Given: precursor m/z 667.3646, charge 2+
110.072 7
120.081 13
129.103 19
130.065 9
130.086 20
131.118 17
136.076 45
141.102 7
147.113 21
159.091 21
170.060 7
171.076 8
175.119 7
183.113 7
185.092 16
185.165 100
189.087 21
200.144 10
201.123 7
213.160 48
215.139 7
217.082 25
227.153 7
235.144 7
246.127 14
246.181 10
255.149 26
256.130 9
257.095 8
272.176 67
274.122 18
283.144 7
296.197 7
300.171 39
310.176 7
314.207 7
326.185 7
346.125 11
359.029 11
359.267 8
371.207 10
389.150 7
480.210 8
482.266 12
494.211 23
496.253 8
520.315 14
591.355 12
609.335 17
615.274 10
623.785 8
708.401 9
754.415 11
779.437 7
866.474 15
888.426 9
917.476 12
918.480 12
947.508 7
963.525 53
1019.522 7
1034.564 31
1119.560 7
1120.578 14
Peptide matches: {"WLAPSAVITGYR": "confident, 99%"}
Molecular formula: C63H96N16O16; Theoretical neutral mass: 1332.7190 Da; Precursor mass error: -3.3 ppm; Share of listed intensity explained: 35%; Cleavages seen: 8 of 11; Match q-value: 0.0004; From protein: Fibronectin (LOC100380696, A0ABM3D8R4); Protein positions: 1483-1494; Protein's organism: Salmo salar; Precursor neutral mass: 1332.715 Da; Cleavage: one end was not made by the enzyme; Order not shown by the fragments: W1-L2, T9-Y11
Identified fragments: [(175.119, "y1 +R"), (496.253, "y4 +TGY"), (609.335, "y5 +I"), (708.401, "y6 +V"), (779.437, "y7 +A"), (866.474, "y8 +S"), (963.525, "y9 +P"), (482.266, "y9++"), (1034.564, "y10 +A"), (300.171, "b2 +WL"), (371.207, "b3 +A"), (272.176, "a2"), (256.130, "int(APS)"), (296.197, "int(VIT-H2O)"), (314.207, "int(VIT)"), (136.076, "Y immonium"), (159.091, "W immonium")]

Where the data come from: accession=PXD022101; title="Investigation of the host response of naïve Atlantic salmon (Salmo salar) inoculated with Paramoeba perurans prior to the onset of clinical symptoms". This one is from Salmo salar. Recorded for this sample: material: blood serum. The protease here was trypsin. Acquisition: HCD on Q Exactive.